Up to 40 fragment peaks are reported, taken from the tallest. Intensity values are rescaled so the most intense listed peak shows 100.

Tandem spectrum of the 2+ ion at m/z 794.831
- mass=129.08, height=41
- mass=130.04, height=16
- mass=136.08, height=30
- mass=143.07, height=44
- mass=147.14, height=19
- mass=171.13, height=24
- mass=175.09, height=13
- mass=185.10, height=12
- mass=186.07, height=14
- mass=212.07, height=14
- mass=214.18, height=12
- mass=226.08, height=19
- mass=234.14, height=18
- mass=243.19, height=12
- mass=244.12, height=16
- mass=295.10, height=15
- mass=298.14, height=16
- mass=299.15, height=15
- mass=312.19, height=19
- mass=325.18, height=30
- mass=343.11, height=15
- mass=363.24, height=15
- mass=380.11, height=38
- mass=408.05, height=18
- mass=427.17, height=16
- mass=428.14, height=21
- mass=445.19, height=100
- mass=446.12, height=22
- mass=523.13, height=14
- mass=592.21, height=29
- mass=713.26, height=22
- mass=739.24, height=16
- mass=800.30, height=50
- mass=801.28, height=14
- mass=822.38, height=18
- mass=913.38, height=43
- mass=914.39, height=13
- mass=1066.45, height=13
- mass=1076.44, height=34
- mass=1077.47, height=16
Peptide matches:
1. QNS(+79.97)IDETEFPNSK [0.99]
Modified residues: phosphorylation on S3; Chemical formula: C63H98N17O29P; Measured neutral mass: 1587.647 Da; Order taken from the database: Q1-N2, S3-I4, D5-E6, T7-E8, P10-N11
Marked peaks: {"129.08": "y1-H2O", "147.14": "y1", "226.08": "b2-NH3", "234.14": "y2", "243.19": "b2", "312.19": "b3-H3PO4", "427.17": "y4-H2O", "428.14": "y4-NH3", "445.19": "y4", "446.12": "y4 isotope", "523.13": "b4", "592.21": "y5", "739.24": "a6", "822.38": "y7", "1066.45": "y9"}

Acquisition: Sample organism: Plasmodium berghei anka. Sample conditions: strain: ANKA. Fragment m/z values are accurate only to about 0.5.